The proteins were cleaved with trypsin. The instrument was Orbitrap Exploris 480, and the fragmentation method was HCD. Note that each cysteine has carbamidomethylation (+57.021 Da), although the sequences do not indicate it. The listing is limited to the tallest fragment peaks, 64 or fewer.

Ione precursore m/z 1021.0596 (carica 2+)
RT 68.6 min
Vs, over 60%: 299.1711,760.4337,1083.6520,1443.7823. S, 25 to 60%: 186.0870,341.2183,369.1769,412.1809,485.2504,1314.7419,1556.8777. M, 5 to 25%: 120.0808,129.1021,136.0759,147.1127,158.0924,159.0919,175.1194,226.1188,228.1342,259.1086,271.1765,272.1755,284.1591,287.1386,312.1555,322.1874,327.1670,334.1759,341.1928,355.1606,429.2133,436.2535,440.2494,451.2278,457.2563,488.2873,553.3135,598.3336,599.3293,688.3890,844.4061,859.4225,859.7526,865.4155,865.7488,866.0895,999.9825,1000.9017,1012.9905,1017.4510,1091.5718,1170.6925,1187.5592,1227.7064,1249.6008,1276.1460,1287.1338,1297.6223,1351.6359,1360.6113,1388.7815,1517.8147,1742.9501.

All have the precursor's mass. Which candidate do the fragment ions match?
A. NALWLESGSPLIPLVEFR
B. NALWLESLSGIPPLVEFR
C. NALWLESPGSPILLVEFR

NALWLESGSPLIPLVEFR, candidate A. Matches (b and y ions) = 15 for A, 13 for B and 12 for C.

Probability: 0.99
Fragment matches: 120.0808: imm. F, 158.0924: a2, 159.0919: imm. W, 175.1194: y1, 186.0870: b2, 271.1765: a3, 299.1711: b3, 322.1874: y2, 429.2133: int(WLE), 451.2278: y3, 457.2563: a4, 485.2504: b4, 598.3336: b5, 760.4337: y6, 1083.6520: y9, 1170.6925: y10, 1227.7064: y11, 1314.7419: y12, 1443.7823: y13, 1556.8777: y14, 1742.9501: y15